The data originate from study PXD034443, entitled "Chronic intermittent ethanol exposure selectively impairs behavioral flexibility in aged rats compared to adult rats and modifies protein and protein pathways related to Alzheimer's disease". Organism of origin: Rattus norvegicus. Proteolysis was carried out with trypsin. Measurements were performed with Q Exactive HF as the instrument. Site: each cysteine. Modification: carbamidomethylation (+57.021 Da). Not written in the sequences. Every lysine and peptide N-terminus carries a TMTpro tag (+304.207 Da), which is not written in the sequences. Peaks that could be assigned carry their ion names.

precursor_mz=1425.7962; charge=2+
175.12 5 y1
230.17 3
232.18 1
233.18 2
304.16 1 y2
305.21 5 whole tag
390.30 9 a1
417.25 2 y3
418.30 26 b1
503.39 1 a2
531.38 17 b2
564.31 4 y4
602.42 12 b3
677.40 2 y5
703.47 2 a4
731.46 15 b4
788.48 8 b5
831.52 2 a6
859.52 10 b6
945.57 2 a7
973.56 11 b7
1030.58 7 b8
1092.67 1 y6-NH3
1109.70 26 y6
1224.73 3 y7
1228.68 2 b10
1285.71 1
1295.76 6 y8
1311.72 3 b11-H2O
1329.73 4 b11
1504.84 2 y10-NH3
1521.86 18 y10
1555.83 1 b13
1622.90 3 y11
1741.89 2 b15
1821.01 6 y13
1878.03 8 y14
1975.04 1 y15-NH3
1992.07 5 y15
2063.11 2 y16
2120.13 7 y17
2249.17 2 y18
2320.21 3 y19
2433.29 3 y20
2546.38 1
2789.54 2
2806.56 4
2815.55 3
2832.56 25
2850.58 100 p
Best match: IIAEGANGPTTPEADKIFLER (very high)
Mods: only the fixed ones
Chemical formula: C115[13C]14H210N28[15N]4O39
Mass error: -0.2 ppm
Share of listed intensity explained: 89%
Source protein: Glutamate dehydrogenase 1, mitochondrial (Glud1, P10860)
Position in protein: 400-420
Species: Rattus norvegicus
Neutral mass: 2849.578 Da
Order not shown by the fragments: P9-T10, P12-E13